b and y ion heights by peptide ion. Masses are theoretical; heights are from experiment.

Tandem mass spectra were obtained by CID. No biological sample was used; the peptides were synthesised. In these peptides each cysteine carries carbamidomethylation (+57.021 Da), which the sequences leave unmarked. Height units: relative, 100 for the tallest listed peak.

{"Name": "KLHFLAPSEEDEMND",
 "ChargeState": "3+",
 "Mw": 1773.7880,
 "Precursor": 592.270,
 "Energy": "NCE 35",
 "m_z": [190.1263,242.1863,248.0877,263.6605,320.2025,355.7210,379.1282,379.2452,404.2474,447.7634,508.1708,512.2847,526.3137,576.8060,623.1978,634.3195,639.3977,698.8408,710.4348,752.2403,764.3610,767.3118,807.4875,821.3825,823.8538,881.2829,894.5196,968.3149,1023.5622,1065.3677,1136.4048,1152.6047,1267.6317,1396.5573,1396.6743],
 "relInt": [1,1,7,1,2,11,2,2,2,1,1,5,1,4,1,5,1,50,2,1,100,1,1,84,1,1,1,1,1,1,1,1,1,1,1],
 "ann": ["b3²⁺","b2","y2","b4²⁺","b5²⁺","b6²⁺","y3","b3","b7²⁺","b8²⁺","y4","b9²⁺","b4","b10²⁺","y5","b11²⁺","b5","b12²⁺","b6","y6","b13²⁺","y13²⁺","b7","b14²⁺","y14²⁺","y7","b8","y8","b9","y9","y10","b10","b11","y12","b12"]}

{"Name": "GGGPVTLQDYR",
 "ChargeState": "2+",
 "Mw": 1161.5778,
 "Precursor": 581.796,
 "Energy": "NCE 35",
 "m_z": [175.1190,269.1244,338.1823,368.1928,447.7376,453.2092,469.2405,496.2640,524.7747,553.2855,694.3519,710.3832,795.3995,825.4101,894.4680,988.4734,991.5208,1048.5422],
 "relInt": [3,4,100,24,1,24,21,46,56,16,55,10,72,50,5,6,1,1],
 "ann": ["y1","b4","y2","b5","y7²⁺","y3","b6","y8²⁺","y9²⁺","y10²⁺","y5","b8","y6","b9","y7","b10","y8","y9"]}

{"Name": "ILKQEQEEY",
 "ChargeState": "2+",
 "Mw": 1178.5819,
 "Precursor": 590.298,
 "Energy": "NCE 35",
 "m_z": [182.0812,227.1754,242.1681,306.6894,311.1237,355.2704,370.7187,435.2400,440.1664,477.2142,483.3289,499.7613,533.7562,568.2249,612.3715,697.2675,740.4301,825.3261,869.4727,953.4211,998.5153,1066.5051],
 "relInt": [16,22,3,1,7,6,1,6,8,3,11,100,4,19,20,4,36,27,36,89,44,9],
 "ann": ["y1","b2","b4²⁺","b5²⁺","y2","b3","b6²⁺","b7²⁺","y3","y7²⁺","b4","b8²⁺","y8²⁺","y4","b5","y5","b6","y6","b7","y7","b8","y8"]}

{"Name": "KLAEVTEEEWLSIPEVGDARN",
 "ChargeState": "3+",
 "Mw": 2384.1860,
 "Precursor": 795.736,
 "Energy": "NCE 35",
 "m_z": [238.1166,242.1863,271.1708,289.1619,313.2234,316.1616,321.6947,360.1990,386.2160,429.2092,442.2660,450.7373,475.2259,485.7513,515.2586,529.2673,532.2474,541.3344,608.2982,631.3158,642.3821,664.8403,678.8489,708.3563,743.3702,760.3584,764.8983,771.4247,807.8915,813.4247,857.4112,872.4128,900.4673,922.9367,927.4802,955.9909,970.4952,972.4709,1013.5044,1029.5099,1036.9922,1049.0229,1057.5272,1072.5107,1127.0735,1129.0527,1170.6113,1215.5892,1328.6732,1356.6907,1415.7053,1485.7333,1528.7893],
 "relInt": [1,1,1,1,1,1,1,4,1,18,1,1,3,2,1,2,9,3,3,4,3,10,3,21,3,6,24,9,1,1,100,1,2,3,12,6,5,2,4,2,1,3,6,16,37,8,1,2,1,1,1,1,8],
 "ann": ["y4²⁺","b2","b5²⁺","y2","b3","y6²⁺","b6²⁺","y3","b7²⁺","y8²⁺","b4","b8²⁺","y4","y9²⁺","b9²⁺","y10²⁺","y5","b5","b10²⁺","y6","b6","b11²⁺","y12²⁺","b12²⁺","y13²⁺","y7","b13²⁺","b7","y14²⁺","b14²⁺","y8","y15²⁺","b8","y16²⁺","b16²⁺","b17²⁺","y9","y17²⁺","b18²⁺","b9","y18²⁺","b19²⁺","y10","y19²⁺","b20²⁺","y20²⁺","y11","b10","b11","y12","b12","y13","b13"]}

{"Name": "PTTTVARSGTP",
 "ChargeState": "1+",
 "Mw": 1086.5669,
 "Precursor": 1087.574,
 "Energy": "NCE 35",
 "m_z": [361.1718,401.2031,500.2715,517.2729,571.3086,588.3100,687.3784,727.4097,788.4261,814.4418,871.4632,889.4738,972.5109,990.5214],
 "relInt": [1,1,2,2,1,2,2,11,2,2,4,7,24,100],
 "ann": ["y4","b4","b5","y5","b6","y6","y7","b7","y8","b8","b9","y9","b10","y10"]}

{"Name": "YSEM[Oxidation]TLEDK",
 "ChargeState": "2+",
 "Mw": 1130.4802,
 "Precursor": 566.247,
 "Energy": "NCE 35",
 "m_z": [251.1026,262.1397,303.1607,376.6784,380.1452,391.1823,441.1997,484.7157,504.2664,527.1806,605.3141,628.2283,741.3124,752.3495,870.3550,881.3921,968.4241,985.3819],
 "relInt": [21,29,1,1,5,27,14,11,20,13,37,3,10,38,18,100,49,13],
 "ann": ["b2","y2","y5²⁺","y6²⁺","b3","y3","y7²⁺","y8²⁺","y4","b4","y5","b5","b6","y6","b7","y7","y8","b8"]}

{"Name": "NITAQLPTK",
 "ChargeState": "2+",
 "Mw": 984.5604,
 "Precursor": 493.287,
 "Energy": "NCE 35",
 "m_z": [147.1128,228.1343,248.1605,329.1819,329.2001,345.2133,379.7240,400.2191,436.2660,458.2973,528.2776,586.3559,641.3617,657.3930,738.4145,758.4407,839.4622,871.5247],
 "relInt": [1,23,1,4,4,6,1,2,3,6,3,5,5,12,1,100,2,1],
 "ann": ["y1","b2","y2","b3","y6²⁺","y3","y7²⁺","b4","y8²⁺","y4","b5","y5","b6","y6","b7","y7","b8","y8"]}

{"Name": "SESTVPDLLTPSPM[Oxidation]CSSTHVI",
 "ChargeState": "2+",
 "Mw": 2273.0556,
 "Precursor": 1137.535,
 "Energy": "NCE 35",
 "m_z": [368.2292,405.1616,469.2769,504.2300,556.3090,567.7495,601.2828,616.2759,643.3409,666.7997,716.3098,723.3418,803.3716,829.3938,837.3973,885.9237,935.4579,942.4778,950.4070,985.9818,1022.4536,1029.4977,1043.5255,1047.4598,1071.9878,1094.0190,1140.5782,1227.6104,1231.5446,1324.6631,1332.5923,1445.6763,1471.6985,1558.7604,1631.7291,1673.7874,1718.7611,1770.8401,1805.7932,1869.9084,1906.8408,1970.9562],
 "relInt": [1,1,2,5,1,1,1,1,1,1,1,1,2,2,1,41,8,7,1,1,2,7,12,12,11,1,1,3,100,1,77,16,1,8,1,2,1,69,1,1,1,1],
 "ann": ["y3","b4","y4","b5","y5","y10²⁺","b6","y11²⁺","y6","y12²⁺","b7","y13²⁺","y7","b8","y15²⁺","y16²⁺","y17²⁺","b9","y8","y18²⁺","b19²⁺","y19²⁺","b10","y9","b20²⁺","y20²⁺","b11","b12","y11","b13","y12","y13","b14","y14","b15","y15","b16","y16","b17","y17","b18","y18"]}

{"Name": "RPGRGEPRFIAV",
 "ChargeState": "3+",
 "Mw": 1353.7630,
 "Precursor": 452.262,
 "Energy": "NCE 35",
 "m_z": [189.1234,234.1455,254.1611,262.6562,302.2074,303.1921,311.1826,327.1775,351.7185,444.7505,467.2837,522.8011,524.3052,527.2887,551.3118,583.8307,599.8382,605.3770,619.3492,653.3478,702.4297,750.4006,831.4723,888.4938,1101.6163],
 "relInt": [6,10,7,6,18,16,3,97,13,1,1,1,1,3,6,3,100,2,11,2,62,1,1,4,1],
 "ann": ["y2","b4²⁺","b2","b5²⁺","y3","y5²⁺","b3","b6²⁺","y6²⁺","y8²⁺","b4","y9²⁺","b5","b9²⁺","y10²⁺","b10²⁺","y11²⁺","y5","b11²⁺","b6","y6","b7","y7","y8","y10"]}

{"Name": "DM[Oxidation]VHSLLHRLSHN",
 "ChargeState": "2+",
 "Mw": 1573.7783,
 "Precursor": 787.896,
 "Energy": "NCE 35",
 "m_z": [263.0696,270.1197,350.1602,357.1517,362.1380,382.2015,470.2358,475.2317,495.2856,499.1969,553.2822,586.2290,607.3311,626.3369,653.3403,656.8653,699.3130,721.8697,730.3830,763.3958],
 "relInt": [3,7,1,11,2,2,19,2,2,11,5,8,29,26,10,20,38,52,100,44],
 "ann": ["b2","y2","b6²⁺","y3","b3","y6²⁺","y4","b8²⁺","y8²⁺","b4","b9²⁺","b5","y10²⁺","y5","b11²⁺","y11²⁺","b6","b12²⁺","y12²⁺","y6"]}

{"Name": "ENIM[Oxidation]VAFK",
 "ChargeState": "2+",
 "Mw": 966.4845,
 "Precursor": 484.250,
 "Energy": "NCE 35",
 "m_z": [147.1128,232.6470,244.0928,294.1812,306.1647,357.1768,362.7068,365.2183,419.7282,464.2867,504.2122,603.2807,611.3221,674.3178,724.4062,821.3862,838.4492],
 "relInt": [14,1,5,74,1,3,26,100,3,65,1,2,53,5,16,5,6],
 "ann": ["y1","y4²⁺","b2","y2","y5²⁺","b3","y6²⁺","y3","y7²⁺","y4","b4","b5","y5","b6","y6","b7","y7"]}